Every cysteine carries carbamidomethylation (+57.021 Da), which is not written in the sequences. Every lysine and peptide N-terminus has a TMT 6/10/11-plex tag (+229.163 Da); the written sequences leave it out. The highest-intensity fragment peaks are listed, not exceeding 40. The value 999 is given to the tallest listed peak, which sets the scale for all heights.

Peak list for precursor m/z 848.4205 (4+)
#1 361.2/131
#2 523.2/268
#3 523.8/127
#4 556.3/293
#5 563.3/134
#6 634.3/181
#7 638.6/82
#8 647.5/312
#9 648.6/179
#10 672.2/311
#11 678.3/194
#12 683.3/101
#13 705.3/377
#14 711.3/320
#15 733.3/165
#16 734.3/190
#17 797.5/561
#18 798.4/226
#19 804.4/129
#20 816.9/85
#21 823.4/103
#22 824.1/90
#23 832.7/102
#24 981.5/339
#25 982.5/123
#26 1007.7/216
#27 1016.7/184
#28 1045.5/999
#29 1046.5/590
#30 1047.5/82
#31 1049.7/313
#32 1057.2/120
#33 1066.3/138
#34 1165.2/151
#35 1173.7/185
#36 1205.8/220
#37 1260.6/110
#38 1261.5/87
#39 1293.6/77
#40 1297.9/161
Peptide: TPQPGSPSPNTPCLPEAAVSQPGSAVASDWR (prob. 90%)
PTMs: only the fixed ones
Elemental formula: C143[13C]4H229N40[15N]O49S
Backbone bonds with an ion: 12 of 30
Protein match: Telomere length regulation protein TEL2 homolog (TELO2, Q9Y4R8)
Residues: 632-662
Observed mass: 3389.653 Da
Peak assignments: 361.2: y2; 563.3: y4; 634.3: y5; 733.3: y6; 804.4: y7; 1045.5: y10; 523.2: y10^2+; 1260.6: y12; 1049.7: y20^2+; 1205.8: y23^2+; 1297.9: y25^2+; 556.3: b3; 797.5: b6; 981.5: b8; 1293.6: b11; 647.5: b11^2+; 1016.7: b18^2+; 1066.3: b19^2+; 1007.7: b18-H2O^2+; 1057.2: b19-H2O^2+; 1173.7: b21^2+ or y11; 798.4: b6 isotope; 982.5: b8 isotope; 1046.5: y10 isotope; 1261.5: y12 isotope

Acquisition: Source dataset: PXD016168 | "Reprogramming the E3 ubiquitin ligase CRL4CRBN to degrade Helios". The biological source of the sample is Homo sapiens. Protease used: trypsin. Fragmentation by CID; spectra measured on Orbitrap Fusion Lumos. Fragment masses are of low resolution, good to about 0.5 m/z.